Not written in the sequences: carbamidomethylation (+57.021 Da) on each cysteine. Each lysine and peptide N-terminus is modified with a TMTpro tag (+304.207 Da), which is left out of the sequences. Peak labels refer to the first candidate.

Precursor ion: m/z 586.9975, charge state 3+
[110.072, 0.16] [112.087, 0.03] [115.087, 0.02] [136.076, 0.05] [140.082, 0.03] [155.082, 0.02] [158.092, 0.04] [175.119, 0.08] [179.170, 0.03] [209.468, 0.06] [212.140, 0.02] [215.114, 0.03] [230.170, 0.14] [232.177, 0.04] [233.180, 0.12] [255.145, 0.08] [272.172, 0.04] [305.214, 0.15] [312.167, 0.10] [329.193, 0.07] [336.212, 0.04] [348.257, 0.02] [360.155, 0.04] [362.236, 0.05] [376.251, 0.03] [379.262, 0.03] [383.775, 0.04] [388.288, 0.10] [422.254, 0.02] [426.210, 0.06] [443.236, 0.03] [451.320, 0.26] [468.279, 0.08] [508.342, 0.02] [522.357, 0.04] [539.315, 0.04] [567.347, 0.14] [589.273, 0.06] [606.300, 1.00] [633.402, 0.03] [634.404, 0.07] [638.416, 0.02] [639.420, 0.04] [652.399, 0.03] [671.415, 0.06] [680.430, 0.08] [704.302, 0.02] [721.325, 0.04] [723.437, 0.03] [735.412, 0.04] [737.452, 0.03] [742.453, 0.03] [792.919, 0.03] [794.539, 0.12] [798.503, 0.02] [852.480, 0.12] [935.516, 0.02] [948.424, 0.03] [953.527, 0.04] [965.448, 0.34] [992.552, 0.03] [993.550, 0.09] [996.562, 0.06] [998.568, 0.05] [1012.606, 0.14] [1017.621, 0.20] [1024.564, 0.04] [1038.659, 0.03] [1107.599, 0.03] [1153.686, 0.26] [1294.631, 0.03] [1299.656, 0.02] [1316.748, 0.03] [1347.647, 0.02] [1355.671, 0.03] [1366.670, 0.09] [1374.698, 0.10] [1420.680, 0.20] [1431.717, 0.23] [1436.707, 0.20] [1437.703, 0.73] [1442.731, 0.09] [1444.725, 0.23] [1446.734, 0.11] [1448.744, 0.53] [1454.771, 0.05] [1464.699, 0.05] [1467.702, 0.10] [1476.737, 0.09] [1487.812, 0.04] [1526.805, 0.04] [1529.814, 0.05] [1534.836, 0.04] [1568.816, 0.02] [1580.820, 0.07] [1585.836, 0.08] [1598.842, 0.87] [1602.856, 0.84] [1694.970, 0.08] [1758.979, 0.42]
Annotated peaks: 175.119 [y1 +R] | 272.172 [y2 +P] | 329.193 [y3 +G] | 443.236 [y4 +N] | 606.300 [y5 +Y] | 721.325 [y6 +D] | 965.448 [y8 +PF] | 362.236 [b1 +G] | 794.539 [b2 +K] | 1038.659 [b4 +PF] | 1153.686 [b5 +D] | 1316.748 [b6 +Y] | 1487.812 [b8 +NG] | 158.092 [y1-NH3] | 255.145 [y2-NH3] | 312.167 [y3-NH3] | 426.210 [y4-NH3] | 589.273 [y5-NH3] | 704.302 [y6-NH3] | 948.424 [y8-NH3] | 735.412 [b8-H2O²⁺] | 1758.979 [precursor] | 360.155 [internal-PFD] | 112.087 [immonium R-NH3] | 136.076 [immonium Y] | 305.214 [cleaved tag]
First choice: GKPFDYNGPR, 0.99
Modified residues: only the fixed ones
Chemical formula: C68[13C]14H125N17[15N]4O21
Calculated mass: 1757.9710 Da
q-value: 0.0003
From protein: Protein disulfide-isomerase A4 (PDIA4, A0A9F2PNC5)
Organism: Python bivittatus
Observed mass: 1757.971 Da
Order not fixed by the main ion series: P3-F4

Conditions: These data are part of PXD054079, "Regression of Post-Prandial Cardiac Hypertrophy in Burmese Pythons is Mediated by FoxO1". Sample from Python bivittatus. Experimental condition: material: heart ventricle tissue; mixed: pooled feeding timepoints (TMT multiplex). For digestion, trypsin was used. Measurements were performed with Q Exactive HF-X as the instrument. Where isotope peaks gave a fragment's charge, it was converted to its singly charged m/z.